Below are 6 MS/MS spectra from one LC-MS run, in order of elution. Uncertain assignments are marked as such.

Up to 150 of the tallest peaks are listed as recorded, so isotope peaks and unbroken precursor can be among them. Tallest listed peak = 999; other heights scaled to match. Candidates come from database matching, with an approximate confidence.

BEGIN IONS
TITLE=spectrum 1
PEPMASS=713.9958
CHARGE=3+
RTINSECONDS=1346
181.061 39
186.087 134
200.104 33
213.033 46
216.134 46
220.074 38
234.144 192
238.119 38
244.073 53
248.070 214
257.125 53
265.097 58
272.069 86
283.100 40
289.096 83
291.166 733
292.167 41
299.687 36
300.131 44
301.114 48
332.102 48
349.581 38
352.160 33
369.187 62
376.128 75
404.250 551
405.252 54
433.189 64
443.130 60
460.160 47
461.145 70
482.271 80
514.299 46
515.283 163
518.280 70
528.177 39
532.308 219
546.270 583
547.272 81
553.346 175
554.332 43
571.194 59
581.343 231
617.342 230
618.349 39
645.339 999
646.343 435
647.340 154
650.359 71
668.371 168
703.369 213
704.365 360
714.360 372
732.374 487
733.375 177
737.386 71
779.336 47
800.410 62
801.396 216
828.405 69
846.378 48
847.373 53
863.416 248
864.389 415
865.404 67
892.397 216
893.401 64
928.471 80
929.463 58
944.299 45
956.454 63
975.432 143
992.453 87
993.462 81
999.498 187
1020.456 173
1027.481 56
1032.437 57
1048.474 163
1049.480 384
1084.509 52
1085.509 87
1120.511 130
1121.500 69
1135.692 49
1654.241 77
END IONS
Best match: M[Oxidation]REIVSC[Carbamidomethyl]QAGQC[Carbamidomethyl]GN[Deamidated]QIGSK 98%
Formula: C83H142N28O32S3
Calculated monoisotopic mass: 2138.9507 Da
Neutral mass: 2138.966 Da
Interpreted peaks: 645.339 [b5], 291.166 [y3], 546.270 [b4], 404.250 [y4], 732.374 [b6], 646.343 [b5 M+1], 864.389 [y8], 1049.480 [y10], 704.365 [y7], 581.343 [b5-CH4SO], 617.342 [a5], 532.308 [y5], 892.397 [b7], 248.070 [int. SC[Carbamidomethyl]], 234.144 [y2], 733.375 [b6 M+1], 1020.456 [b8], 668.371 [b6-CH4SO], 515.283 [y5-NH3], 975.432 [y9-NH3], 186.087 [int. GQ], 1120.511 [y11], 992.453 [y9], 289.096 [int. C[Carbamidomethyl]Q], 547.272 [b4 M+1], 993.462 [y9 M+1], 482.271 [b4-CH4SO], 376.128 [int. SC[Carbamidomethyl]Q], 518.280 [a4], 461.145 [int. QC[Carbamidomethyl]GN[Deamidated]], 828.405 [b7-CH4SO], 433.189 [b3], 893.401 [b7 M+1], 369.187 [b3-CH4SO], 1032.437 [y10-NH3], 405.252 [y4 M+1], 847.373 [y8-NH3], 257.125 [int. QAG], 846.378 [y8-H2O], 301.114 [int. GN[Deamidated]Q], 216.134 [y2-H2O], 514.299 [y5-H2O], 292.167 [y3 M+1], 618.349 [a5 M+1], 220.074 [int. SC[Carbamidomethyl]-CO], 200.104 [int. QA]

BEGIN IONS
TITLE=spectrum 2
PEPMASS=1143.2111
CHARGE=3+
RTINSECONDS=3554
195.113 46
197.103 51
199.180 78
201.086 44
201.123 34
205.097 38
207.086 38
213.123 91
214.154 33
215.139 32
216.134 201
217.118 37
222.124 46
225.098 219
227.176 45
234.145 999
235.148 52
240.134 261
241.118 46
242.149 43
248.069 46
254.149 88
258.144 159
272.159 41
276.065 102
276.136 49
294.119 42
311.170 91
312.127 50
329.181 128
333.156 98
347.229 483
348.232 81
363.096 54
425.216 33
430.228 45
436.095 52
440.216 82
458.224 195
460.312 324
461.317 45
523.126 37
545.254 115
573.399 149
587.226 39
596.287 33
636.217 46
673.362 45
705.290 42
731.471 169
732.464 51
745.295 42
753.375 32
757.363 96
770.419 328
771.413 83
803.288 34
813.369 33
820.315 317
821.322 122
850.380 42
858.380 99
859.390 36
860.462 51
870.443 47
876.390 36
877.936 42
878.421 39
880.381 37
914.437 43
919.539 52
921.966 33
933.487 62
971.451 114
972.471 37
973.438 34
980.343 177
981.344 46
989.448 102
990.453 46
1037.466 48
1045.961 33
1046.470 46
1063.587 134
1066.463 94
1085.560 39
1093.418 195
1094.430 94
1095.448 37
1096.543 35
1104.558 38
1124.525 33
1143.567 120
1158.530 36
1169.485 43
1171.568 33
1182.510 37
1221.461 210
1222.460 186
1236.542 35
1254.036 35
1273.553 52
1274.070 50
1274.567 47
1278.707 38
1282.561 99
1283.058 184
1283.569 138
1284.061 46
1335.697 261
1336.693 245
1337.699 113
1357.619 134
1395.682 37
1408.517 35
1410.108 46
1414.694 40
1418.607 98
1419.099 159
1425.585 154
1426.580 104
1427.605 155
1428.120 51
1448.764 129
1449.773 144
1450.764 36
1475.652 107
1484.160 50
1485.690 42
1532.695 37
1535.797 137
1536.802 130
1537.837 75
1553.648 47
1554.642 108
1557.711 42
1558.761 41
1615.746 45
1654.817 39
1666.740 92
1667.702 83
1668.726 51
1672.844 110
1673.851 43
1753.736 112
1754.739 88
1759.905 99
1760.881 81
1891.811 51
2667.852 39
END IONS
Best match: KEAESC[Carbamidomethyl]DC[Carbamidomethyl]LQGFQLSHSLGGGTGSGMGTLLISK as its M+2 isotope 60%; else KEAESC[Carbamidomethyl]DC[Carbamidomethyl]LQGFQ[Deamidated]LSHSLGGGTGSGMGTLLISK as its M+1 isotope 35%
Neutral mass: 3426.611 Da (M+2 peak)
Interpreted peaks for the first candidate: 234.145 [y2], 347.229 [y3], 460.312 [y4], 820.315 [b7], 240.134 [b2-H2O], 1335.697 [y15], 1336.693 [y15 M+1], 225.098 [int. SH], 216.134 [y2-H2O], 1093.418 [b9], 458.224 [b4], 1283.058 [b25++ M+1], 980.343 [b8], 731.471 [y7], 258.144 [b2], 1419.099 [b28-NH3++ M+1], 1425.585 [b12], 573.399 [y5], 1449.773 [y16 M+1], 1283.569 [b25++ M+2], 1535.797 [y17], 1063.587 [y11], 1536.802 [y17 M+1], 1448.764 [y16], 329.181 [b3], 821.322 [b7 M+1], 545.254 [b5], 1337.699 [y15 M+2], 1753.736 [b15], 1672.844 [y18], 1554.642 [b13 M+1], 1426.580 [b12 M+1], 276.065 [int. C[Carbamidomethyl]D], 1759.905 [y19], 1282.561 [b25++], 1418.607 [b28-NH3++], 333.156 [int. QGF], 1094.430 [b9 M+1], 1666.740 [b14], 311.170 [b3-H2O], 254.149 [int. GTL-H2O], 1754.739 [b15 M+1], 440.216 [b4-H2O], 348.232 [y3 M+1], 199.180 [int. LL-CO], 363.096 [int. SC[Carbamidomethyl]D], 235.148 [y2 M+1], 1273.553 [b25-H2O++], 436.095 [int. C[Carbamidomethyl]DC[Carbamidomethyl]], 919.539 [y9], 197.103 [int. SH-CO], 1274.070 [b25-NH3++], 276.136 [int. FQ], 1037.466 [b18-NH3++], 1274.567 [b25-NH3++ M+1], 1553.648 [b13], 248.069 [int. SC[Carbamidomethyl]], 241.118 [b2-NH3], 981.344 [b8 M+1], 1284.061 [b25++ M+3], 1046.470 [b18++ M+1], 227.176 [int. LL], 430.228 [a4], 461.317 [y4 M+1], 201.086 [int. EA], 242.149 [int. LQ], 1673.851 [y18 M+1], 705.290 [b6], 272.159 [int. GTL], 207.086 [int. SH-H2O], 205.097 [int. GF], 523.126 [int. SC[Carbamidomethyl]DC[Carbamidomethyl]], 217.118 [y2-NH3], 1450.764 [y16 M+2], 1254.036 [b24++], 803.288 [b7-NH3], 201.123 [int. LS], 425.216 [int. LSHS], 214.154 [int. LQ-CO], 1045.961 [b18++], 215.139 [int. TL]

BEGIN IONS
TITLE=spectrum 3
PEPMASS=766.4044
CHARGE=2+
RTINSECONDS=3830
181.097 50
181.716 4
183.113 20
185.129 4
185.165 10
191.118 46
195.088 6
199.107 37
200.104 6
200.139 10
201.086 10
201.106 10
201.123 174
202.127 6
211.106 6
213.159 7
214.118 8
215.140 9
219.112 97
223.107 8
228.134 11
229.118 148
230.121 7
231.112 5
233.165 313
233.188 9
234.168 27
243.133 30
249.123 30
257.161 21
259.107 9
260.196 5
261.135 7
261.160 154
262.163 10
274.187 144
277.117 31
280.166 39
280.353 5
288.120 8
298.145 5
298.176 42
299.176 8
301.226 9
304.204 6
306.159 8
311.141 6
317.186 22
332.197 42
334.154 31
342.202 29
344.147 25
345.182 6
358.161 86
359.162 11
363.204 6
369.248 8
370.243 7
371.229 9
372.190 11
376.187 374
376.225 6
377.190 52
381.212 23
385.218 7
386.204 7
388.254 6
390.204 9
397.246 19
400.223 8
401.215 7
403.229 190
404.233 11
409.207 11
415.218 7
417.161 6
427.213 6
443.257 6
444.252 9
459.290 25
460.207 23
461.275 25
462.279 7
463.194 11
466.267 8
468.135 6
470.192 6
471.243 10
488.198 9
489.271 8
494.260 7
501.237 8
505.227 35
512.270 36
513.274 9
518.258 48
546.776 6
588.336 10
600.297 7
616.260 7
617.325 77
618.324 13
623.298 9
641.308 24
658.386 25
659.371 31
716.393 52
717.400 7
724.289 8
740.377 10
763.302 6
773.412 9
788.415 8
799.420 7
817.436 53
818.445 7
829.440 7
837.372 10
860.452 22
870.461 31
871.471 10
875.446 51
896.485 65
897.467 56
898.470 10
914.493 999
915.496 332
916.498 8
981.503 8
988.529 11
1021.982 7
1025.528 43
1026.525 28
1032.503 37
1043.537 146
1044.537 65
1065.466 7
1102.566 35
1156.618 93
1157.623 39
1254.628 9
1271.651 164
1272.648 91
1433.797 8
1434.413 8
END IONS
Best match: FLDLEPTVVDEVR 99%
Formula: C69H110N16O23
Calculated monoisotopic mass: 1530.7930 Da
Neutral mass: 1530.794 Da
Interpreted peaks: 914.493 [y8], 376.187 [b3], 915.496 [y8 M+1], 233.165 [a2], 403.229 [y3], 201.123 [int. TV], 1271.651 [y11], 261.160 [b2], 229.118 [int. LD], 1043.537 [y9], 274.187 [y2], 1156.618 [y10], 1272.648 [y11 M+1], 358.161 [int. DLE], 617.325 [y5], 896.485 [y8-H2O], 1044.537 [y9 M+1], 897.467 [b8-H2O], 817.436 [y7], 377.190 [b3 M+1], 716.393 [y6], 181.097 [int. PT-H2O], 518.258 [y4], 1025.528 [y9-H2O], 298.176 [int. PTV], 1157.623 [y10 M+1], 280.166 [int. PTV-H2O], 199.107 [int. PT], 512.270 [int. PTVVD], 243.133 [int. LE], 342.202 [int. LDL], 1026.525 [y9-H2O M+1], 234.168 [a2 M+1], 461.275 [a4], 344.147 [int. VDE], 257.161 [y2-NH3], 183.113 [int. TV-H2O], 397.246 [int. PTVV], 618.324 [y5 M+1], 404.233 [y3 M+1], 359.162 [int. DLE M+1], 898.470 [b8-H2O M+1], 471.243 [int. LDLE], 262.163 [b2 M+1], 215.140 [int. LE-CO], 1254.628 [y11-NH3], 513.274 [int. PTVVD M+1], 299.176 [int. PTV M+1], 916.498 [y8 M+2], 489.271 [b4], 400.223 [y7-H2O++], 385.218 [y3-H2O], 818.445 [y7 M+1], 600.297 [b5-H2O], 386.204 [y3-NH3], 462.279 [a4 M+1], 230.121 [int. LD M+1], 717.400 [y6 M+1], 415.218 [int. TVVD], 202.127 [int. TV M+1]

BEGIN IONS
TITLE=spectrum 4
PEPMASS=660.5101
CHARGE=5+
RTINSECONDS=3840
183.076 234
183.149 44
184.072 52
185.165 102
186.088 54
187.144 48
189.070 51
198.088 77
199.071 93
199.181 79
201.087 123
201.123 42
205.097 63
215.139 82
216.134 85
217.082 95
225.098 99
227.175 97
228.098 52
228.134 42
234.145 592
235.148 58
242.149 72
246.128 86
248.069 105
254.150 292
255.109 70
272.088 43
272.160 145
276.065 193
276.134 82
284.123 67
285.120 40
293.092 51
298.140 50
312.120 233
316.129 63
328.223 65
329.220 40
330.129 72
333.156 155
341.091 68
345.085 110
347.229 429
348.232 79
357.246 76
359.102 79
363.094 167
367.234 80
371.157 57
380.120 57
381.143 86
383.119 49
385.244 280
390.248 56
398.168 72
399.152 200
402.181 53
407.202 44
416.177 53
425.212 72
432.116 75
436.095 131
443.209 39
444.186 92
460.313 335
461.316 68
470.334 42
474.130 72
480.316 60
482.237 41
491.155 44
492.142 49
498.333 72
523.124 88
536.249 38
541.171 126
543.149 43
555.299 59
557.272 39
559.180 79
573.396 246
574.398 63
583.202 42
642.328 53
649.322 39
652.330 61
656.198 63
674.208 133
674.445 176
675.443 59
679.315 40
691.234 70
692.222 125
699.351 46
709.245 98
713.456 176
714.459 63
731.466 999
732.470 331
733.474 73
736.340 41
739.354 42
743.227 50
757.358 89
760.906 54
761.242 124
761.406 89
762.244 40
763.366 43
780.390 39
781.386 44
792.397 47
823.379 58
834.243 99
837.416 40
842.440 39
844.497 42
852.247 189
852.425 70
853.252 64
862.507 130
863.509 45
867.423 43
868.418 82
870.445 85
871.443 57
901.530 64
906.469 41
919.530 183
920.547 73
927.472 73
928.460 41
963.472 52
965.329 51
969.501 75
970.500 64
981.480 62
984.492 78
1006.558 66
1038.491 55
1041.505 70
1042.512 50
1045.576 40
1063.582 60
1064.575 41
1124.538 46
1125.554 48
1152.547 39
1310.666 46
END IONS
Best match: EAESC[Carbamidomethyl]DC[Carbamidomethyl]LQGFQLSHSLGGGTGSGMGTLLISK as its M+1 isotope 85%; else other 15%
Formula: C136H221N39O50S3
Calculated monoisotopic mass: 3296.5112 Da
Neutral mass: 3297.514 Da (M+1 peak)
Interpreted peaks: 731.466 [y7], 234.145 [y2], 347.229 [y3], 460.313 [y4], 732.470 [y7 M+1], 254.150 [int. GTL-H2O], 385.244 [int. GTLL], 573.396 [y5], 183.076 [b2-H2O], 312.120 [b3-H2O], 399.152 [b4-H2O], 276.065 [int. C[Carbamidomethyl]D], 852.247 [b7], 919.530 [y9], 713.456 [y7-H2O], 674.445 [y6], 363.094 [int. SC[Carbamidomethyl]D], 333.156 [int. QGF], 272.160 [int. GTL], 674.208 [b6-H2O], 436.095 [int. C[Carbamidomethyl]DC[Carbamidomethyl]], 862.507 [y8], 692.222 [b6], 201.087 [b2], 345.085 [int. SC[Carbamidomethyl]D-H2O], 248.069 [int. SC[Carbamidomethyl]], 225.098 [int. SH], 834.243 [b7-H2O], 227.175 [int. LL], 217.082 [int. ES], 199.071 [int. ES-H2O], 523.124 [int. SC[Carbamidomethyl]DC[Carbamidomethyl]], 216.134 [y2-H2O], 276.134 [int. FQ], 215.139 [int. TL], 348.232 [y3 M+1], 199.181 [int. LL-CO], 559.180 [b5-H2O], 733.474 [y7 M+2], 242.149 [int. LQ], 330.129 [b3], 425.212 [int. LSHS], 461.316 [y4 M+1], 1006.558 [y10], 328.223 [int. TLL], 853.252 [b7 M+1], 205.097 [int. GF], 574.398 [y5 M+1], 714.459 [y7-H2O M+1], 1063.582 [y11], 675.443 [y6 M+1], 235.148 [y2 M+1], 186.088 [int. QG], 402.181 [int. C[Carbamidomethyl]LQ], 189.070 [int. GM], 965.329 [b8], 492.142 [int. ESC[Carbamidomethyl]D], 187.144 [int. TL-CO], 863.509 [y8 M+1], 844.497 [y8-H2O], 201.123 [int. LS], 228.134 [int. LGG], 1045.576 [y11-H2O], 329.220 [y3-H2O]

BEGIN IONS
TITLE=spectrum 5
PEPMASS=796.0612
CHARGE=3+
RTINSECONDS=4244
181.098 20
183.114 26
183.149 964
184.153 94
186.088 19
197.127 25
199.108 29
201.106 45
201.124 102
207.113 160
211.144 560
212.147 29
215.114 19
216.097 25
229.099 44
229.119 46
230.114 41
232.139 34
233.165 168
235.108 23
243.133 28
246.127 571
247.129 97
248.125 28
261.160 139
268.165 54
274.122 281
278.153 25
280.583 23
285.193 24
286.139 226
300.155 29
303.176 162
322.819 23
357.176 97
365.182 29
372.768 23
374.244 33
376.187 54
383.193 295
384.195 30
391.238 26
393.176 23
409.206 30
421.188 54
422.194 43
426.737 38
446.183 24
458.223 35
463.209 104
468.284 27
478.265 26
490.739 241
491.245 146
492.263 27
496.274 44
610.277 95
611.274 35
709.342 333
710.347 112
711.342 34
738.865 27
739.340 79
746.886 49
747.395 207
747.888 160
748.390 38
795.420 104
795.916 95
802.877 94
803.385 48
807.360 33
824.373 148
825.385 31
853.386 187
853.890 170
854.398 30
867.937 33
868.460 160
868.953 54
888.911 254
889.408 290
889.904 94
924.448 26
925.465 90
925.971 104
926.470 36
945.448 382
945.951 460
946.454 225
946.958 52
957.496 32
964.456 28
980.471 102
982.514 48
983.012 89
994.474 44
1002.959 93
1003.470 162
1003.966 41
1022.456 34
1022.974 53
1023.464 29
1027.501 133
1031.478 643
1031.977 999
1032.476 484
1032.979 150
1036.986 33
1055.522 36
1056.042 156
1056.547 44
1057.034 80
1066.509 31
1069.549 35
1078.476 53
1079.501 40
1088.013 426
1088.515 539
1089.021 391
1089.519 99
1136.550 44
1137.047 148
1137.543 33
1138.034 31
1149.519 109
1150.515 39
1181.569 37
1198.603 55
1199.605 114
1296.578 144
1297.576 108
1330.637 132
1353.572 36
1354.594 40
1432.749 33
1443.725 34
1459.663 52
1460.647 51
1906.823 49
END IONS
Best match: LPIGDLATQYFADRDVFC[Carbamidomethyl]AGR as its M+1 isotope 99%
Formula: C106H161N29O32S
Calculated monoisotopic mass: 2384.1583 Da
Species: Leishmania mexicana
Neutral mass: 2385.162 Da (M+1 peak)
Interpreted peaks: 1031.977 [y18++ M+1], 183.149 [a2], 1031.478 [y18++], 211.144 [b2], 1088.515 [y19++ M+1], 1032.476 [y18++ M+2], 945.951 [y16++ M+1], 1088.013 [y19++], 1089.021 [y19++ M+2], 945.448 [y16++], 709.342 [y6], 383.193 [int. PIGD], 889.408 [y15++ M+1], 888.911 [y15++], 490.739 [y8++], 286.139 [int. IGD], 946.454 [y16++ M+2], 853.386 [y14++], 853.890 [y14++ M+1], 303.176 [y3], 1032.979 [y18++ M+3], 1137.047 [y20++ M+1], 824.373 [y7], 491.245 [y8++ M+1], 1296.578 [y11-NH3], 710.347 [y6 M+1], 1149.519 [y10-NH3], 1297.576 [y11-NH3 M+1], 463.209 [y4], 980.471 [y8], 201.124 [int. DL-CO], 1089.519 [y19++ M+3], 357.176 [int. GDLA], 610.277 [y5], 184.153 [a2 M+1], 889.904 [y15++ M+2], 802.877 [y13++], 1002.959 [y17++], 268.165 [int. PIG], 1022.974 [y18-NH3++], 1078.476 [y9-NH3], 1459.663 [y12-NH3], 946.958 [y16++ M+3], 803.385 [y13++ M+1], 229.119 [int. DL], 1136.550 [y20++], 496.274 [b5], 230.114 [int. TQ], 1079.501 [y19-NH3++], 1150.515 [y10-NH3 M+1], 1055.522 [b10-NH3], 232.139 [y2], 1022.456 [y18-H2O++], 1137.543 [y20++ M+2], 807.360 [y7-NH3], 1138.034 [y20++ M+3], 384.195 [int. PIGD M+1], 854.398 [y14++ M+2], 300.155 [int. DLA], 212.147 [b2 M+1], 468.284 [a5], 478.265 [b5-H2O], 446.183 [y4-NH3], 393.176 [int. TQY], 215.114 [y2-NH3]

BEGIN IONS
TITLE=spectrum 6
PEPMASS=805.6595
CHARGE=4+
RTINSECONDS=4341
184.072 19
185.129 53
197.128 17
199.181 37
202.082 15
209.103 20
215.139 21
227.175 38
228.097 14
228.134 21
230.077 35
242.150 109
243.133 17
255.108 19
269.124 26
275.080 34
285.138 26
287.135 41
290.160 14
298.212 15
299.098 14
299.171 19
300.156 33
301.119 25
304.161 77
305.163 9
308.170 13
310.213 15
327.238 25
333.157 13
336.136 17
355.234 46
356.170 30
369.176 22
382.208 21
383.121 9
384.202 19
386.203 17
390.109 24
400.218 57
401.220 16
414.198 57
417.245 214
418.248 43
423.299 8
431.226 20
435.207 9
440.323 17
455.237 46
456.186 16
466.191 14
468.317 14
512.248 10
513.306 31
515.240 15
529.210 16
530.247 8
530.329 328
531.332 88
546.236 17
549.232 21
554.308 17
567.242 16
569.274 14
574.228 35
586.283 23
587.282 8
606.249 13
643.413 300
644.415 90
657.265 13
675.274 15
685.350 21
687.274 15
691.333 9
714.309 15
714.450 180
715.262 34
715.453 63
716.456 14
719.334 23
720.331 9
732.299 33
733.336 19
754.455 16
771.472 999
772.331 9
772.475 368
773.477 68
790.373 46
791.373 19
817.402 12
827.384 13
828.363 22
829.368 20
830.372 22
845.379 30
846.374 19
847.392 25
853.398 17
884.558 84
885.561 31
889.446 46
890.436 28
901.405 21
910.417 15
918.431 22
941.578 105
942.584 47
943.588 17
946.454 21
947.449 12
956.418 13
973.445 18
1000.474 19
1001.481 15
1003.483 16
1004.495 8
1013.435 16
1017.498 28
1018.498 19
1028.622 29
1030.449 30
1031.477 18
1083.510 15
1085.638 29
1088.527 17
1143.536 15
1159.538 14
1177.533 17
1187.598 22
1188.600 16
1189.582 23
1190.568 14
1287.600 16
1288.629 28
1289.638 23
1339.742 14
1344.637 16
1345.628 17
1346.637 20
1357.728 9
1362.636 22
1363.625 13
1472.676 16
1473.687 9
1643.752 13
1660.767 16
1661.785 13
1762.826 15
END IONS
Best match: LADNC[Carbamidomethyl]TGLQGFMVFHAVGGGTGSGLGALLLER as its M+1 isotope 99%
Formula: C140H224N40O43S2
Calculated monoisotopic mass: 3217.6012 Da
Neutral mass: 3218.609 Da (M+1 peak)
Interpreted peaks: 771.472 [y7], 772.475 [y7 M+1], 530.329 [y4], 643.413 [y5], 417.245 [y3], 714.450 [y6], 242.150 [int. LQ], 941.578 [y9], 644.415 [y5 M+1], 531.332 [y4 M+1], 884.558 [y8], 304.161 [y2], 773.477 [y7 M+2], 715.453 [y6 M+1], 400.218 [y3-NH3], 414.198 [b4], 185.129 [b2], 942.584 [y9 M+1], 455.237 [int. VFHA], 355.234 [int. LGAL], 418.248 [y3 M+1], 287.135 [y2-NH3], 227.175 [int. LL], 199.181 [int. LL-CO], 574.228 [b5], 230.077 [int. DN], 275.080 [int. NC[Carbamidomethyl]], 300.156 [b3], 732.299 [b7], 885.561 [y8 M+1], 513.306 [y4-NH3], 845.379 [b8], 356.170 [int. FHA], 1085.638 [y11], 390.109 [int. DNC[Carbamidomethyl]], 828.363 [b8-NH3], 215.139 [int. LE-CO], 228.134 [int. AVG], 829.368 [b8-NH3 M+1], 209.103 [int. HA], 299.171 [int. GLQ], 384.202 [int. VFH], 184.072 [int. GSG-H2O], 973.445 [b9], 386.203 [a4], 943.588 [y9 M+2], 546.236 [a5], 1177.533 [b11], 243.133 [int. LE], 336.136 [int. GFM], 1013.435 [b10-NH3], 401.220 [y3-NH3 M+1], 515.240 [int. MVFH], 298.212 [int. ALL], 675.274 [b6], 202.082 [int. GSG], 716.456 [y6 M+2], 1339.742 [y15-H2O], 308.170 [int. HAV], 956.418 [b9-NH3], 657.265 [b6-H2O], 333.157 [int. QGF], 1357.728 [y15], 305.163 [y2 M+1], 435.207 [int. GFMV]

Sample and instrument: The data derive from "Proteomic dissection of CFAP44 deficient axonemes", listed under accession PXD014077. This sample is of Leishmania mexicana MHOM/GT/2001/U1103 origin. Sample conditions: strain: MHOM/GT/2001/U1103 Cas9 T7; material: flagellar skeletons (axonemes) of promastigotes; genotype: parental (Cas9 T7); extract: detergent- and salt-insoluble flagellar skeleton fraction. The proteins were cleaved with trypsin. Fragmentation by HCD; spectra measured on Q Exactive.